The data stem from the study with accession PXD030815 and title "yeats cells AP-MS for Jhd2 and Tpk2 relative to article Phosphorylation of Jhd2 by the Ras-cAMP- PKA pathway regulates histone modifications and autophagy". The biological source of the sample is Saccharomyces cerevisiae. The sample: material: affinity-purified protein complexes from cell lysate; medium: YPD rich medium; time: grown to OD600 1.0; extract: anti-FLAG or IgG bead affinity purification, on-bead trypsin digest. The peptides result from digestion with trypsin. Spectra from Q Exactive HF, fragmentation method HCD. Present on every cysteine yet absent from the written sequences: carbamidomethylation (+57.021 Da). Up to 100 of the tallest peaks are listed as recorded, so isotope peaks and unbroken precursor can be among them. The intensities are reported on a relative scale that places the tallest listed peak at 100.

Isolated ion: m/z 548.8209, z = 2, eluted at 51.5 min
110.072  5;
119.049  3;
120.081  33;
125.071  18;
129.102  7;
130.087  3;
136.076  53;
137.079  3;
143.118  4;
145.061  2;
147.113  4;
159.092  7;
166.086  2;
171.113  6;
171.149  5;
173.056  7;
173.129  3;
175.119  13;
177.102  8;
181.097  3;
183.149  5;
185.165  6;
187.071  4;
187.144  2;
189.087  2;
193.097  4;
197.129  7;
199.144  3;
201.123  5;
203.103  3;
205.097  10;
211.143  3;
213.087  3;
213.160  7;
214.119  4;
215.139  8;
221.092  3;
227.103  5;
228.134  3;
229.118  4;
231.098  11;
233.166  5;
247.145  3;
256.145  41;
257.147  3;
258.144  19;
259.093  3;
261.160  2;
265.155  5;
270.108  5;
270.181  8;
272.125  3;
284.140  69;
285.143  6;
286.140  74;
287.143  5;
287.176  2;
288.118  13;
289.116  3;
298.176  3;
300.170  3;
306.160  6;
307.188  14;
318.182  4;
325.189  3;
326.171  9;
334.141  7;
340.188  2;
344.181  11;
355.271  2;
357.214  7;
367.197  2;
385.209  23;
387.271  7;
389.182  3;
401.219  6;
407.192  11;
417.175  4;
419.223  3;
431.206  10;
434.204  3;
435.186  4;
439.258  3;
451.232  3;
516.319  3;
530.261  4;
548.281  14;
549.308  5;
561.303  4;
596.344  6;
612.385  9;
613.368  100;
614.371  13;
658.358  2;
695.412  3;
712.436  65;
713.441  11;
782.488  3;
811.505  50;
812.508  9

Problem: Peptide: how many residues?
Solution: A total of 10 residues.

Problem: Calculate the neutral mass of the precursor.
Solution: The value is 1095.627 Da, the product of (m/z − 1.00728) and 2.

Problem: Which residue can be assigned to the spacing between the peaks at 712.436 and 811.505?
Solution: The spacing of 99.069 matches valine (V), whose residue mass is 99.068.

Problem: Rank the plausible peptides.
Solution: DGLVVPEVLR
ID confidence: secure

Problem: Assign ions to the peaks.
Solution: y1 at 175.119, y3 at 387.271, y4 at 516.319, y5 at 613.368, y5 2+ at 307.188, y6 at 712.436, y7 at 811.505, b2 at 173.056, b3 at 286.140, b4 at 385.209, y5-NH3 at 596.344, y6-NH3 at 695.412, b4-H2O at 367.197, a2 at 145.061, a3 at 258.144, a4 at 357.214, int. GL-CO at 143.118, int. GL at 171.113, int. VV-CO at 171.149, int. LV-CO at 185.165, int. VP at 197.129, int. VV at 199.144, int. EV-CO at 201.123, int. LV at 213.160, int. PE at 227.103, int. EV at 229.118, int. GLV at 270.181, int. VPE at 326.171, int. PEVL at 439.258, b3 isotope at 287.143, y5 isotope at 614.371, y6 isotope at 713.441, y7 isotope at 812.508